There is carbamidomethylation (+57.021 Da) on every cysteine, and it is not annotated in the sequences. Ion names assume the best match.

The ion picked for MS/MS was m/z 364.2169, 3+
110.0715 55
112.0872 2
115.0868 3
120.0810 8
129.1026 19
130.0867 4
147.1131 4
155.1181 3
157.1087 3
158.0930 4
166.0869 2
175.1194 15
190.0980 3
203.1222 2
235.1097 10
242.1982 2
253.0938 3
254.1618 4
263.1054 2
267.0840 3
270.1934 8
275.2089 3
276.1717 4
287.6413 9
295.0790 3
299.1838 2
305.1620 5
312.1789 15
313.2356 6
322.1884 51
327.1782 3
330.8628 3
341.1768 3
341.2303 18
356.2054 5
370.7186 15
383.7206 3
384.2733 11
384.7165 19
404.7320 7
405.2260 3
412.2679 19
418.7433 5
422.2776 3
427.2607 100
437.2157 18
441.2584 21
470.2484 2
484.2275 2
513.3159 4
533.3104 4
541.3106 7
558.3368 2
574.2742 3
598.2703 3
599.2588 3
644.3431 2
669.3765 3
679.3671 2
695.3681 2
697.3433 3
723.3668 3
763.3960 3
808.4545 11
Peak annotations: 147.1131: y(1) +K; 275.2089: y(2) +K; 422.2776: y(3) +F; 270.1934: b(2) +RL; 341.2303: b(3) +A; 412.2679: b(4) +A; 541.3106: b(5) +E; 669.3765: b(6) +Q; 129.1026: y(1)-H2O; 130.0867: y(1)-NH3; 533.3104: y(4)-NH3; 242.1982: a(2); 313.2356: a(3); 384.2733: a(4); 513.3159: a(5); 112.0872: Imm-R-NH3; 120.0810: Imm-F
Peptide: RLAAEQFKK - near certain, 99%
PTMs: none | Matched intensity: 22% | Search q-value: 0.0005 | Protein match: A-kinase anchor protein 8 (AKAP8, O43823) | Position in protein: 509-517 | Species: Homo sapiens

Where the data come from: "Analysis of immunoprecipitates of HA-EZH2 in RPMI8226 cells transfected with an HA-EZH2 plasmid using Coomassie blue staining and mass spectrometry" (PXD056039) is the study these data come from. The sample was taken from Homo sapiens. Sample conditions: strain: RPMI8226; material: myeloma cell line immunoprecipitate; genotype: transfected with HA-EZH2 plasmid; treatment: anti-HA immunoprecipitation (bait HA-EZH2); extract: anti-HA immunoprecipitate, SDS-PAGE gel band, trypsin digest. The protease used was trypsin. MS2 spectra: HCD, acquired on LTQ Orbitrap.